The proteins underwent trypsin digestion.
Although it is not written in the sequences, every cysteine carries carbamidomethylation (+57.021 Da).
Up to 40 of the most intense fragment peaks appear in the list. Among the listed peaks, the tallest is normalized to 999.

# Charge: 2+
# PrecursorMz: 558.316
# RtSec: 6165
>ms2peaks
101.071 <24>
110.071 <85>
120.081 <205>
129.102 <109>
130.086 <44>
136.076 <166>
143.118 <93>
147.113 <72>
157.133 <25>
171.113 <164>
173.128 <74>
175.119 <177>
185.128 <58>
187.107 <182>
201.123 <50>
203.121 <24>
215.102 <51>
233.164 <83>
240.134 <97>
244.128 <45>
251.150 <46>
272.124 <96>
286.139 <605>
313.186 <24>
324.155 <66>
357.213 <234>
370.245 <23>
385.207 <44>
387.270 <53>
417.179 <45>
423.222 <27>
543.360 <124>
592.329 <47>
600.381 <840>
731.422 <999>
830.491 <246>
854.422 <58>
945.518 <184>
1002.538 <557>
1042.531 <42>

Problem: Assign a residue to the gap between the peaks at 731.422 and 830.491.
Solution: Gap: 99.069 | Match: valine (V) | Residue mass: 99.068

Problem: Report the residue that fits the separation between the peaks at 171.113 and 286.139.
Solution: The step is 115.026; aspartate (D) has residue mass 115.027 and matches it.

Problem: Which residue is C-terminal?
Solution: Arginine [R].

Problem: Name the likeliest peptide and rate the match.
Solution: LGDVMGGVVIR (confidence 99%)

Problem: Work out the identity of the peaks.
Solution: 731.42: y7 | 600.38: y6 | 286.14: b3 | 1002.54: y10 | 830.49: y8 | 357.21: a4 | 945.52: y9 | 187.11: int. DV-CO | 175.12: y1 | 171.11: b2 | 543.36: y5 | 272.12: int. GDV | 143.12: a2 | 387.27: y3 | 215.10: int. DV | 385.21: b4 | 313.19: int. GGVV | 370.25: y3-NH3

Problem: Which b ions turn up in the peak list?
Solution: b2, b3 and b4.